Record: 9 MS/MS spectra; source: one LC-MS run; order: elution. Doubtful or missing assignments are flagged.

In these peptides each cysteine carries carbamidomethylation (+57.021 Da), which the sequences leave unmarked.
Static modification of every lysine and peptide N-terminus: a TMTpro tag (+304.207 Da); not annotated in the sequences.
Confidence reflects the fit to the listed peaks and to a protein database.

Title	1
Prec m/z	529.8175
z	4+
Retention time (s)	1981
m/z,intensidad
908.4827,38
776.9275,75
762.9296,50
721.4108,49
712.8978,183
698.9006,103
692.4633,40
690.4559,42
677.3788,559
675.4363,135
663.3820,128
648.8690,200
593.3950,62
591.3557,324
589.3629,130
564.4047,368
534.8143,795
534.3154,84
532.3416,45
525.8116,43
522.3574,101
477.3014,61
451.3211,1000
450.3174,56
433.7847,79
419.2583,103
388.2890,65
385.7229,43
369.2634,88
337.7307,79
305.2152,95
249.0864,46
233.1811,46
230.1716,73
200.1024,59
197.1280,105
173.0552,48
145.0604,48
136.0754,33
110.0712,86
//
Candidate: KESDLN[+0.9840]GAQIK - confident
Assigned peaks: 451.3211 = y1, 534.8143 = b4^2+, 677.3788 = b7^2+, 564.4047 = y2, 591.3557 = b5^2+, 648.8690 = b6^2+, 712.8978 = b8^2+, 675.4363 = y3-NH3, 305.2152 = whole tag, 369.2634 = b1^2+, 433.7847 = b2^2+, 776.9275 = b9^2+, 477.3014 = b3^2+, 200.1024 = AQ internal, 173.0552 = N[+0.9840]G internal, 145.0604 = N[+0.9840]G-CO internal, 525.8116 = b4-H2O^2+, 692.4633 = y3

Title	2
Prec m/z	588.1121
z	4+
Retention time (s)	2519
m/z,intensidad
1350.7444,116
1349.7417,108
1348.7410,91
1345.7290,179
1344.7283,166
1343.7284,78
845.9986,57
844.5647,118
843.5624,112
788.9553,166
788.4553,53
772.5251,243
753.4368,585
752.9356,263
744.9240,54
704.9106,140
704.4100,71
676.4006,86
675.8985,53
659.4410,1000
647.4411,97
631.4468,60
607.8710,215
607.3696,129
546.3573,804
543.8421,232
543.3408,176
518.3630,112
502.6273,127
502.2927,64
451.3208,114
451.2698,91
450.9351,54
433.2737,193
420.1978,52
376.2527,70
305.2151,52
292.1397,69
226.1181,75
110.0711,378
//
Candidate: AGLLLAPGHQGPQRPVK selected as M+2 - confident
Assigned peaks: 659.4410 = b4, 546.3573 = b3, 753.4368 = y11^2+ 13C, 110.0711 = Imm-H, 752.9356 = y11^2+, 772.5251 = b5, 543.8421 = y7^2+ 13C, 607.8710 = y8^2+ 13C, 433.2737 = b2, 543.3408 = y7^2+, 788.9553 = y12^2+ 13C, 704.9106 = y10^2+ 13C, 607.3696 = y8^2+, 502.6273 = y11^3+ 13C, 844.5647 = b6 13C, 451.3208 = y1, 518.3630 = a3, 843.5624 = b6, 647.4411 = y3, 451.2698 = y14^4+, 676.4006 = y9^2+ 13C, 226.1181 = PQ internal, 704.4100 = y10^2+, 376.2527 = b1, 292.1397 = PGH internal, 502.2927 = y11^3+, 631.4468 = a4, 450.9351 = y9^3+, 788.4553 = y12^2+, 675.8985 = y9^2+, 305.2151 = whole tag, 420.1978 = PGHQ internal

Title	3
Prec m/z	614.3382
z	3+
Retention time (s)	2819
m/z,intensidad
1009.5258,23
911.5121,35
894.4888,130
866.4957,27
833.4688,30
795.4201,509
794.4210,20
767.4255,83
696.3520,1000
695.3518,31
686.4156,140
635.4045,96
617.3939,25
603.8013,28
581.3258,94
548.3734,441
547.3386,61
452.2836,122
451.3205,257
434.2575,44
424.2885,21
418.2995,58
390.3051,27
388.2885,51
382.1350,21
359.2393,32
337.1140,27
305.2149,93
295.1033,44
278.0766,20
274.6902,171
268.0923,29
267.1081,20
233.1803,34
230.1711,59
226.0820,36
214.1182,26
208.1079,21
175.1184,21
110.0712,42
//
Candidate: FEDVVN[-17.0265]QSSPK - possible; or FEDVVNQ[-17.0265]SSPK - unlikely
Positional isomers that this scan does not fully resolve.
Assigned peaks (best match): 696.3520 = b3, 795.4201 = b4, 548.3734 = y2, 451.3205 = y1, 274.6902 = y2^2+, 894.4888 = b5, 452.2836 = b1, 635.4045 = y3, 581.3258 = b2, 305.2149 = whole tag, 767.4255 = a4, 226.0820 = N[-17.0265]Q internal, 833.4688 = y5-NH3, 866.4957 = a5, 617.3939 = y3-H2O, 424.2885 = a1

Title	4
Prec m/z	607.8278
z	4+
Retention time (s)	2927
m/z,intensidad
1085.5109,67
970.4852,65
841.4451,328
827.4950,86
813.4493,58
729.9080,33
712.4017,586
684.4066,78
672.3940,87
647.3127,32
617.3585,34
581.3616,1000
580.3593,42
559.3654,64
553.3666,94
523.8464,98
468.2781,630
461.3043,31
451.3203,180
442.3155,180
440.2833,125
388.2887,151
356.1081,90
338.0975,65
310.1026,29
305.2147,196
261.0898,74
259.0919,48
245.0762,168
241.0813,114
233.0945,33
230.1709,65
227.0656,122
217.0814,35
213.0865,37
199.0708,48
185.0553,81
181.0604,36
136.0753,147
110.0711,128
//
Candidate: YLMEEDED[-18.0106]AYKK - possible; or YLMEEDE[-18.0106]DAYKK - possible
Positional isomers that this scan does not fully resolve.
Assigned peaks (best match): 581.3616 = b2, 468.2781 = b1, 712.4017 = b3, 841.4451 = b4, 305.2147 = whole tag, 442.3155 = y2^2+, 451.3203 = y1, 245.0762 = ED internal, 136.0753 = Imm-Y, 440.2833 = a1, 227.0656 = ED[-18.0106] internal, 241.0813 = EE-H2O internal, 523.8464 = y3^2+, 553.3666 = a2, 672.3940 = y6^2+, 684.4066 = a3, 261.0898 = ME internal, 1085.5109 = b6, 970.4852 = b5, 559.3654 = y4^2+, 813.4493 = a4, 199.0708 = ED[-18.0106]-CO internal, 259.0919 = EE internal, 217.0814 = ED-CO internal, 729.9080 = y7^2+, 233.0945 = ME-CO internal

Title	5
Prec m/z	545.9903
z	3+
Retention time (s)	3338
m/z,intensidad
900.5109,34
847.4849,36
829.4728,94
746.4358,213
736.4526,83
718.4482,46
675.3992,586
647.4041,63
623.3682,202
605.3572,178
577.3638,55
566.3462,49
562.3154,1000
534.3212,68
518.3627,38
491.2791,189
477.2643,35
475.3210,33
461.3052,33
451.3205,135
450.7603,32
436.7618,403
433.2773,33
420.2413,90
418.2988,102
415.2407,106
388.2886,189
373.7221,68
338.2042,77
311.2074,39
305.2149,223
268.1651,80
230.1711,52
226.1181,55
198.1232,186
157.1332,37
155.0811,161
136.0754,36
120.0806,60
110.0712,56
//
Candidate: DAALAT[-18.0106]ALGDK - probable
Assigned peaks: 562.3154 = b3, 675.3992 = b4, 436.7618 = y6-H2O^2+, 305.2149 = whole tag, 746.4358 = b5, 623.3682 = y3, 491.2791 = b2, 605.3572 = y3-H2O, 155.0811 = AT[-18.0106] internal, 451.3205 = y1, 829.4728 = b6, 420.2413 = b1, 736.4526 = y4, 268.1651 = LAT[-18.0106] internal, 534.3212 = a3, 647.4041 = a4, 226.1181 = AT[-18.0106]A internal, 566.3462 = y2, 718.4482 = y4-H2O, 900.5109 = b7

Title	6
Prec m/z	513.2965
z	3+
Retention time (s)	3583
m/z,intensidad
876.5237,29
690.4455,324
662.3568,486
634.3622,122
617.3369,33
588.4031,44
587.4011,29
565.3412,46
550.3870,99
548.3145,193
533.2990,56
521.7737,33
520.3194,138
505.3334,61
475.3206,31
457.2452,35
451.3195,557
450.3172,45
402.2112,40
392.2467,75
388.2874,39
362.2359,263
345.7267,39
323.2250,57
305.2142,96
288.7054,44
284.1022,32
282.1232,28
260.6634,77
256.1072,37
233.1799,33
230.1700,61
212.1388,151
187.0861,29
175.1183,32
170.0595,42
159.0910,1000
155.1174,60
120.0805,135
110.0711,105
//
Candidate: GWNWGT[-18.0106]VK - probable
Assigned peaks: 159.0910 = Imm-W, 451.3195 = y1, 662.3568 = b3, 690.4455 = y4, 362.2359 = b1, 548.3145 = b2, 520.3194 = a2, 634.3622 = a3, 550.3870 = y2, 305.2142 = whole tag, 345.7267 = y4^2+, 876.5237 = y5

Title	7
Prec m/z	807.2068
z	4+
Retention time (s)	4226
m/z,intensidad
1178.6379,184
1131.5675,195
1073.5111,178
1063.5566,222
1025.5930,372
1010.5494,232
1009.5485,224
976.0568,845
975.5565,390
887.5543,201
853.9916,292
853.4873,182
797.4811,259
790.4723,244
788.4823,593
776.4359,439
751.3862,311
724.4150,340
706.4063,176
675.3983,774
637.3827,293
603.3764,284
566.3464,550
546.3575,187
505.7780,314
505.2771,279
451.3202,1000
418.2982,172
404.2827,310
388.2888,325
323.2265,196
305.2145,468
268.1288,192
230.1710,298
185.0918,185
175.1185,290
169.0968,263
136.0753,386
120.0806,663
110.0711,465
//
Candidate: VAAELVSADKIEDVPAPSTSADK - confident
Assigned peaks: 451.3202 = y1, 976.0568 = b13^2+ 13C, 675.3983 = b4, 788.4823 = b5, 566.3464 = y2, 305.2145 = whole tag, 975.5565 = b13^2+, 724.4150 = y4, 505.7780 = y7^2+ 13C, 404.2827 = b1, 637.3827 = y3, 505.2771 = y7^2+, 169.0968 = PA internal, 1010.5494 = y7 13C, 1009.5485 = y7, 1063.5566 = y8-NH3, 887.5543 = b6, 546.3575 = b3, 185.0918 = PS internal, 706.4063 = y4-H2O

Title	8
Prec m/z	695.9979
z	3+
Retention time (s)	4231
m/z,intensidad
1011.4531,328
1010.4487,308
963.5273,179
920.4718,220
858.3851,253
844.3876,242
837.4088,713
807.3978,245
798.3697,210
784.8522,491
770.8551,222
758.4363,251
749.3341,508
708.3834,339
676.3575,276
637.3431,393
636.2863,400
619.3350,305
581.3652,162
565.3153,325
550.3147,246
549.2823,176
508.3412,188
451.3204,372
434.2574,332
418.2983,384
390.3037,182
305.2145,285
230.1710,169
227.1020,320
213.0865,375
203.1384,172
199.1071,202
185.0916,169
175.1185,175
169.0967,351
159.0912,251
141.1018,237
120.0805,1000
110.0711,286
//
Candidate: SSASAPDVDDPEAFPALA with a sodium ion in place of a proton (+21.982 Da) (unlocalised) - possible
Assigned peaks: 120.0805 = Imm-F, 637.3431 = b4, 708.3834 = b5, 619.3350 = b4-H2O, 305.2145 = whole tag, 550.3147 = b3, 203.1384 = y2

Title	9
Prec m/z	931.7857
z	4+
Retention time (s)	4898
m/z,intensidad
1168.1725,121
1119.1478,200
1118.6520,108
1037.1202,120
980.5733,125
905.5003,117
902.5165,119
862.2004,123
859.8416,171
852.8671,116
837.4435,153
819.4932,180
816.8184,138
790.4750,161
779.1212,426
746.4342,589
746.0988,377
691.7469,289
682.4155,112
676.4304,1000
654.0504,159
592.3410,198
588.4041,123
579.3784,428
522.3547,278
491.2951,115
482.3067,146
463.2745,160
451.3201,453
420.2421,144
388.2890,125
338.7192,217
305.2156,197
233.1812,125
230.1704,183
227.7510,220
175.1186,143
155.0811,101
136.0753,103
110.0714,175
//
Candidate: DKNSVNFKNIYVLQELDNPGAK selected as M+1 - confident
Assigned peaks: 676.4304 = y4, 746.4342 = b11^3+ 13C, 451.3201 = y1, 579.3784 = y3, 779.1212 = b12^3+, 746.0988 = b11^3+, 691.7469 = b10^3+, 522.3547 = y2, 338.7192 = y4^2+, 1119.1478 = b11^2+ 13C, 305.2156 = whole tag, 790.4750 = y5, 654.0504 = b9^3+, 420.2421 = b1, 816.8184 = b13^3+, 980.5733 = b9^2+, 1168.1725 = b12^2+, 1037.1202 = b10^2+, 902.5165 = b15^3+, 905.5003 = y6, 1118.6520 = b11^2+, 136.0753 = Imm-Y, 155.0811 = PG internal

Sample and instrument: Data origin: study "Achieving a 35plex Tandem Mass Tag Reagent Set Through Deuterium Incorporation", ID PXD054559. The sample originates from Homo sapiens. Recorded for this sample: material: cells. Proteins were proteolysed with trypsin. Fragment ions were generated by HCD.